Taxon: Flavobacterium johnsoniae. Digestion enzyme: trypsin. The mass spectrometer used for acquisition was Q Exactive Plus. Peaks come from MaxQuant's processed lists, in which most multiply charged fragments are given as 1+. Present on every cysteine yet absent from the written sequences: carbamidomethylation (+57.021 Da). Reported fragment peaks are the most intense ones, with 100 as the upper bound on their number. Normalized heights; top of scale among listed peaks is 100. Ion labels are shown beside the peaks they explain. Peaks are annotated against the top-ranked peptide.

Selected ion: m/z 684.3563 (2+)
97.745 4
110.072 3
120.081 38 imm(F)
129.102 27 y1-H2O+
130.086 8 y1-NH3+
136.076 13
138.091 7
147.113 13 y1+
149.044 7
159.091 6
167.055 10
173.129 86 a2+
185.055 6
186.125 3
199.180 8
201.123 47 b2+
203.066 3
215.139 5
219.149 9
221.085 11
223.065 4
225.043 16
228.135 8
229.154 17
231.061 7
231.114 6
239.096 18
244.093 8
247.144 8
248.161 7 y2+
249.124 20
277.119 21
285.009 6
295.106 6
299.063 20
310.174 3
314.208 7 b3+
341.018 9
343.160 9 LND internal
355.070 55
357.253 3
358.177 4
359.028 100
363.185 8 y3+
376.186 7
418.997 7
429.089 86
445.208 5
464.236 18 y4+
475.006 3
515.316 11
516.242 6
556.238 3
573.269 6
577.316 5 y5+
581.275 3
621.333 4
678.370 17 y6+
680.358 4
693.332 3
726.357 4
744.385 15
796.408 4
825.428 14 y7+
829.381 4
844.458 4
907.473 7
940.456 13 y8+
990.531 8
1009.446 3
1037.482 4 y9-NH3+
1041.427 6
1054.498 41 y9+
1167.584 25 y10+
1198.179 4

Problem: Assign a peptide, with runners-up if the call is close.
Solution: SLLNDFTITDTK
Reliability: 99%
Other contenders: n/a

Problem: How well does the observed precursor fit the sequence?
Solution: By calculation the m/z is 684.3563, which means an error of 0.0 ppm.

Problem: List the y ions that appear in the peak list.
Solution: y1, y2, y3, y4, y5, y6, y7, y8, y9 and y10.